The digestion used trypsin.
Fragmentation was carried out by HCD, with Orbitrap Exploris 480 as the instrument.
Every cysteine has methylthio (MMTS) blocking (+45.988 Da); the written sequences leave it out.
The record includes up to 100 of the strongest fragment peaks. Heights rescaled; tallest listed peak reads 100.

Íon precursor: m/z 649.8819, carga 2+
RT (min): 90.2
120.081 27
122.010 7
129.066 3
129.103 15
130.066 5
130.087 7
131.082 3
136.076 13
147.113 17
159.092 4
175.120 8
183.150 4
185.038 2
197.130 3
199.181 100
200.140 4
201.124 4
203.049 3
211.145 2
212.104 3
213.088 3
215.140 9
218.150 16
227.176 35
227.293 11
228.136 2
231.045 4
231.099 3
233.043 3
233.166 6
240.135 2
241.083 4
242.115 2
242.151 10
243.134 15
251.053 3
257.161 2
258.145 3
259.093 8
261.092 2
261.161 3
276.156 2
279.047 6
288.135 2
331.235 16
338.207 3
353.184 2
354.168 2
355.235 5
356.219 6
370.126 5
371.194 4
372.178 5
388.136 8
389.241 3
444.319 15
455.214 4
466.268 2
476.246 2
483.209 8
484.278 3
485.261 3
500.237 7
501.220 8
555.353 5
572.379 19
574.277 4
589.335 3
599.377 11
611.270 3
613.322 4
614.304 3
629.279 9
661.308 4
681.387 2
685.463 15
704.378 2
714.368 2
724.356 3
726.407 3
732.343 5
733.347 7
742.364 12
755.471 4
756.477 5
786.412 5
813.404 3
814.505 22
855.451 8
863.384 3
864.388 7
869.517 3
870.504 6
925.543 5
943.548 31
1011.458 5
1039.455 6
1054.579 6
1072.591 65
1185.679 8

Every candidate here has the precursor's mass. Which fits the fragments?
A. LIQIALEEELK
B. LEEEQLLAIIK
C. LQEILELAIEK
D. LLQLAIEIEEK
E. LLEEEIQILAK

LLEEEIQILAK, candidate E. b and y ions that find a matching peak: 6 for A, 9 for B, 8 for C, 6 for D and 15 for E.

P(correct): 99%
Ions assigned:
| m/z | ion |
|---|---|
| 147.11 | y1+ |
| 218.15 | y2+ |
| 331.24 | y3+ |
| 444.32 | y4+ |
| 572.38 | y5+ |
| 685.46 | y6+ |
| 814.51 | y7+ |
| 943.55 | y8+ |
| 1072.59 | y9+ |
| 1185.68 | y10+ |
| 227.18 | b2+ |
| 356.22 | b3+ |
| 485.26 | b4+ |
| 614.30 | b5+ |
| 855.45 | b7+ |
| 129.10 | y1-H2O+ |
| 130.09 | y1-NH3+ |
| 200.14 | y2-H2O+ |
| 201.12 | y2-NH3+ |
| 555.35 | y5-NH3+ |
| 925.54 | y8-H2O+ |
| 1054.58 | y9-H2O+ |
| 338.21 | b3-H2O+ |
| 199.18 | a2+ |
| 215.14 | int(LE-CO) |
| 231.10 | int(EE-CO) |
| 241.08 | int(EE-H2O) |
| 242.15 | int(IQ) |
| 243.13 | int(LE) |
| 259.09 | int(EE) |
| 353.18 | int(EIQ-H2O) |
| 354.17 | int(LEE-H2O) |
| 355.24 | int(IQI) |
| 370.13 | int(EEE-H2O) |
| 371.19 | int(EIQ) |
| 372.18 | int(LEE) |
| 388.14 | int(EEE) |
| 484.28 | int(EIQI) |
| 500.24 | int(EEIQ) |
| 501.22 | int(LEEE) |